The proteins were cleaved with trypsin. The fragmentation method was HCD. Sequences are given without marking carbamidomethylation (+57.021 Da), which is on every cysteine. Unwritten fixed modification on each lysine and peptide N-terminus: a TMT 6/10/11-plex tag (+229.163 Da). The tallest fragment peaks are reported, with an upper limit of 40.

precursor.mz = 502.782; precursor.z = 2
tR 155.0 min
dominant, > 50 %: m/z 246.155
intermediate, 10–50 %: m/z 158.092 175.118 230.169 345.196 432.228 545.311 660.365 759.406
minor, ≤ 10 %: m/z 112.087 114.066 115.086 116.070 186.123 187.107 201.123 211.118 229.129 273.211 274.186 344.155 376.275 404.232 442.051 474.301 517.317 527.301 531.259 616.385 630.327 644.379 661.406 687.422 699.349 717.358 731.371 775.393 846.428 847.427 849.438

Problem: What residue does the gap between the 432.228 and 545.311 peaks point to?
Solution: The difference is 113.083, which corresponds to leucine or isoleucine (L/I), residue mass 113.084.

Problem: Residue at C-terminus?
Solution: Arginine (R).

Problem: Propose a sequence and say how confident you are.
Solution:
#1 DSIVDAR [99%]

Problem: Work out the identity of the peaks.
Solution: 175.12: y1; 246.16: y2; 660.37: y6; 345.20: b1; 432.23: b2; 545.31: b3; 644.38: b4; 759.41: b5; 158.09: y1-17; 229.13: y2-17; 344.16: y3-17; 527.30: b3-18; 404.23: a2; 517.32: a3; 616.39: a4; 201.12: int SI; 112.09: Imm-R-17; 230.17: cleaved tag

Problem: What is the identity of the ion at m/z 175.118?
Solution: What appears at m/z 175.118 is y1, namely the last residue (R), charge 1+.

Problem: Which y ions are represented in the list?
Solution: y1, y2 and y6.